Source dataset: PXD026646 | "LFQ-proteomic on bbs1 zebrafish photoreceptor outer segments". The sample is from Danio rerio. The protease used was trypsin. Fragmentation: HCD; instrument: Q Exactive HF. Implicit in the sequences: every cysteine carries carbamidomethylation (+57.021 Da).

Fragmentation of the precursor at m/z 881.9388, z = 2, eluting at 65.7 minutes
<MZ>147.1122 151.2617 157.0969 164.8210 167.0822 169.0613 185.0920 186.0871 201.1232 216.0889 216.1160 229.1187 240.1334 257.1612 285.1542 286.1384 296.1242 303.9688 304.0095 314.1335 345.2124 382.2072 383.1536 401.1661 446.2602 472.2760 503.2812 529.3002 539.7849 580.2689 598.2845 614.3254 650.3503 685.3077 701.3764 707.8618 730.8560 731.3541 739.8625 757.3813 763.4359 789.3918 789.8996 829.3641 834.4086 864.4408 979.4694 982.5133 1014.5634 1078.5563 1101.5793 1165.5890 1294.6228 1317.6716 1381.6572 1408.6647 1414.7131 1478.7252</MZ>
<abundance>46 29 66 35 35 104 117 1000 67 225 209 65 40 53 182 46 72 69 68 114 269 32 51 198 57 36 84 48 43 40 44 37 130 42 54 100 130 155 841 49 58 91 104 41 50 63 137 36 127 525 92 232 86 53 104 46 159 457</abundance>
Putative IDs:
#1 ANVPSESPAM[Oxidation]IFGTPTK - 0.99
Formula: C77H123N19O26S | Theoretical neutral mass: 1761.8607 Da | Error: +1.3 ppm | Explained intensity: 79% | Cleavages seen: 12 of 16 | Source protein: Cytochrome c oxidase subunit 7A2-like, mitochondrial (cox7a2l, Q7SXI1) | Location: 28-44 | Protein's organism: Danio rerio | Residues the ladder does not order: A1-N2, P8-M10, P15-T16
Marked peaks: 147.1122 -> y1; 157.0969 -> internal PS-CO; 167.0822 -> internal PS-H2O; 169.0613 -> b2-NH3; 185.0920 -> internal PS; 186.0871 -> b2; 257.1612 -> a3; 285.1542 -> b3; 296.1242 -> internal PSE-H2O; 314.1335 -> internal PSE; 345.2124 -> y3; 382.2072 -> b4; 401.1661 -> internal PSES; 446.2602 -> y4; 503.2812 -> y5; 539.7849 -> y10++; 580.2689 -> b6-H2O; 598.2845 -> b6; 650.3503 -> y6; 685.3077 -> b7; 707.8618 -> y14-CH4SO++; 730.8560 -> y14-H2O++; 731.3541 -> y14-NH3++; 739.8625 -> y14++; 763.4359 -> y7; 789.3918 -> y15++; 789.8996 -> y15++ isotope; 1014.5634 -> y10-CH4SO; 1078.5563 -> y10; 1165.5890 -> y11; 1294.6228 -> y12; 1317.6716 -> y13-CH4SO; 1381.6572 -> y13; 1414.7131 -> y14-CH4SO; 1478.7252 -> y14
Probably co-isolated: DLGADDVVDYTAGPVEK, charge 2, m/z 882.42; its peaks: 229.1187 -> b2; 286.1384 -> b3; 472.2760 -> y4; 529.3002 -> y5; 701.3764 -> y7; 864.4408 -> y8; 979.4694 -> y9